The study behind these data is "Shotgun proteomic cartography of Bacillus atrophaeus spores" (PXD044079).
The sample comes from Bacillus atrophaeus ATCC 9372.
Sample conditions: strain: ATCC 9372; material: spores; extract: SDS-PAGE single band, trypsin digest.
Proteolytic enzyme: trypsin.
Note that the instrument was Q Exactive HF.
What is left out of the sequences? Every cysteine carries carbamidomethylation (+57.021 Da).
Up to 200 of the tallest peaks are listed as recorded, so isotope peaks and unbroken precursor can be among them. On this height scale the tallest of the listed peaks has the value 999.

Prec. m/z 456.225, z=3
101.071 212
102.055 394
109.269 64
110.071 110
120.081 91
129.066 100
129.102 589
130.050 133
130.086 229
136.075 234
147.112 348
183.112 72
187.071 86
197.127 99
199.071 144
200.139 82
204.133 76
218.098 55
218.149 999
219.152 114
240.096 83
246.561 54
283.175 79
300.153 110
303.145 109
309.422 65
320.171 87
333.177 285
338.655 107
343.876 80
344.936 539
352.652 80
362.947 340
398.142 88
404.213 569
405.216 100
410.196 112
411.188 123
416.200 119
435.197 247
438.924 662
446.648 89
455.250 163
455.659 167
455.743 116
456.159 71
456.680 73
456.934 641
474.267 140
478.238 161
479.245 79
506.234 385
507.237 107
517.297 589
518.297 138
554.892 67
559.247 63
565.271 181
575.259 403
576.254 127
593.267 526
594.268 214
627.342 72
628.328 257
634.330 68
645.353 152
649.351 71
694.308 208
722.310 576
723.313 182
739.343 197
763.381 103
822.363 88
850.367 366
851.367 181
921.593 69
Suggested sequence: YRDASEQLADAK (99%)
Modifications: none
Cleavages seen: 10 of 11
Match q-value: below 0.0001
Protein match: Peptide chain release factor 1 (prfA, A0ABM5M258)
Residues: 51-62
Taxon: Bacillus atrophaeus
Measured neutral mass: 1365.653 Da
Order not shown by the fragments: Y1-R2
Peak identities: 101.071 = imm. Q, 102.055 = imm. E, 129.102 = y1-H2O, 130.086 = y1-NH3, 136.075 = imm. Y, 147.112 = y1, 187.071 = DA internal, 200.139 = y2-H2O, 218.149 = y2, 219.152 = y2 isotope, 300.153 = LAD internal, 303.145 = b2-NH3, 320.171 = b2, 333.177 = y3, 352.652 = b6-H2O 2+, 404.213 = y4, 405.216 = y4 isotope, 435.197 = b3, 478.238 = a4, 479.245 = a4 isotope, 506.234 = b4, 507.237 = b4 isotope, 517.297 = y5, 518.297 = y5 isotope, 565.271 = a5, 575.259 = b10 2+, 593.267 = b5, 594.268 = b5 isotope, 627.342 = y6-H2O, 628.328 = y6-NH3, 645.353 = y6, 722.310 = b6, 723.313 = b6 isotope, 850.367 = b7, 851.367 = b7 isotope